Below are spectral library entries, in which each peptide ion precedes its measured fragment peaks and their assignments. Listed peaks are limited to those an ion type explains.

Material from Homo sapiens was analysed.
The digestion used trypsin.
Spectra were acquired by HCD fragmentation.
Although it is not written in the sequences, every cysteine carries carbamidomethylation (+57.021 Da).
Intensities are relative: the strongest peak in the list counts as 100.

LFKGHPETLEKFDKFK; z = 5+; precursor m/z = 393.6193
110.071 (13) "imm H"
120.080 (91) "imm F"
129.102 (100) "y1-H2O"
130.086 (15) "y1-NH3"
147.112 (16) "y1"
167.092 (10) "internal GH-CO"
187.144 (7) "internal TL-CO"
195.087 (23) "internal GH"
199.107 (12) "internal PE-CO"
203.128 (4) "y3-NH3++"
215.138 (4) "internal TL"
227.102 (15) "internal PE"
233.164 (20) "a2"
244.128 (6) "internal DK"
276.170 (8) "y2-H2O"
294.180 (23) "y2"
310.139 (6) "internal PET-H2O"
323.182 (12) "internal KGH"
328.149 (15) "internal PET"
342.688 (7) "y5++"
391.197 (10) "internal KFD"
405.217 (8) "b7++"
406.736 (5) "y6++"
422.275 (11) "y3"
441.233 (4) "internal PETL"
446.736 (7) "b8-H2O++"
455.741 (6) "b8++"
461.249 (11) "y11+++"
470.249 (15) "internal FKGH"
519.291 (5) "y4-H2O"
537.301 (16) "y4"
538.264 (8) "internal FDKF"
555.339 (6) "a5"
568.640 (4) "y14+++"
570.275 (4) "internal PETLE"
578.324 (5) "y9++"
583.334 (7) "b5"
633.839 (4) "y10-H2O++"
642.844 (4) "y10++"
666.358 (5) "y5-H2O"
682.363 (3) "y11-H2O++"
684.370 (25) "y5"
691.370 (11) "y11++"
812.464 (5) "y6"
941.505 (4) "y7"
Match confidence: 0.99

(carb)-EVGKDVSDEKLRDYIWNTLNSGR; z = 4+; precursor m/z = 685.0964
136.075 (5) "imm Y"
145.060 (11) "a1"
159.091 (60) "imm W"
173.055 (39) "b1"
175.118 (9) "y1"
186.123 (17) "internal GK"
232.139 (5) "y2"
272.123 (8) "b2"
285.191 (5) "internal VGK"
301.128 (6) "internal WN"
319.171 (17) "y3"
400.217 (7) "internal VGKD"
416.187 (15) "y4-NH3"
433.213 (100) "y4"
465.722 (5) "y8-NH3++"
546.297 (59) "y5"
572.264 (10) "b5"
647.344 (52) "y6"
671.333 (6) "b6"
743.375 (11) "y7-H2O"
744.360 (17) "y7-NH3"
757.873 (5) "b13++"
761.386 (54) "y7"
804.412 (9) "y13++"
822.746 (5) "y21+++"
830.890 (6) "b14-NH3++"
839.403 (16) "b14++"
887.433 (9) "b15-NH3++"
895.946 (24) "b15++"
930.439 (10) "y8-NH3"
947.464 (17) "y8"
981.982 (5) "y16-NH3++"
988.984 (6) "b16++"
1034.010 (7) "y17++"
1141.054 (5) "y19++"
Match confidence: 0.99

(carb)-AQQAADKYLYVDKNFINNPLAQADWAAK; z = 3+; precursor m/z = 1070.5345
120.080 (16) "imm F"
129.101 (100) "y1-H2O"
130.085 (16) "y1-NH3"
136.075 (35) "imm Y"
147.112 (35) "y1"
159.091 (38) "imm W"
183.148 (21) "internal PL-CO"
211.143 (17) "internal PL"
218.149 (59) "y2"
234.122 (18) "internal NF-CO"
244.127 (41) "internal DK"
258.107 (69) "internal AAD"
262.117 (16) "internal NF"
289.185 (47) "y3"
373.150 (18) "internal ADW"
375.200 (17) "internal NFI"
386.165 (17) "internal QAAD"
410.237 (20) "internal PLAQ"
440.214 (20) "internal YLY"
475.263 (95) "y4"
481.273 (17) "internal PLAQA"
590.290 (52) "y5"
596.300 (46) "internal PLAQAD"
661.327 (64) "y6"
772.358 (18) "y7-NH3"
789.384 (59) "y7"
817.388 (16) "b14-H2O++"
817.888 (22) "b14-NH3++"
826.397 (42) "b14++"
860.421 (88) "y8"
899.925 (20) "b15++"
973.500 (31) "y9"
1032.491 (67) "b9"
1184.596 (39) "y11"
1195.557 (27) "b10"
1281.611 (17) "y12-NH3"
1298.639 (85) "y12"
1409.653 (37) "b12"
1411.700 (32) "y25-NH3++"
Match confidence: 0.99

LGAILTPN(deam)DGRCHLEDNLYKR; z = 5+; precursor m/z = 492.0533
171.113 (35) "b2"
175.119 (30) "y1"
187.144 (17) "internal LT-CO"
197.128 (12) "internal LT-H2O"
199.180 (14) "internal IL-CO"
213.086 (7) "internal PN(deam)"
215.139 (13) "internal LT"
227.176 (10) "internal IL"
242.150 (46) "b3"
303.214 (7) "y2"
327.239 (24) "a4"
355.234 (38) "b4"
440.323 (11) "a5"
466.281 (20) "y3"
468.318 (8) "b5"
520.926 (13) "y12+++"
559.270 (31) "y13+++"
597.612 (46) "y14+++"
629.963 (100) "y15+++"
663.646 (11) "y16+++"
693.407 (24) "y5"
772.375 (7) "y12-NH3++"
780.884 (25) "y12++"
808.429 (26) "y6"
838.407 (33) "y13++"
886.917 (9) "y14-H2O++"
887.410 (13) "y14-NH3++"
895.918 (57) "y14++"
937.474 (33) "y7"
944.441 (22) "y15++"
1050.560 (9) "y8"
Match confidence: 0.99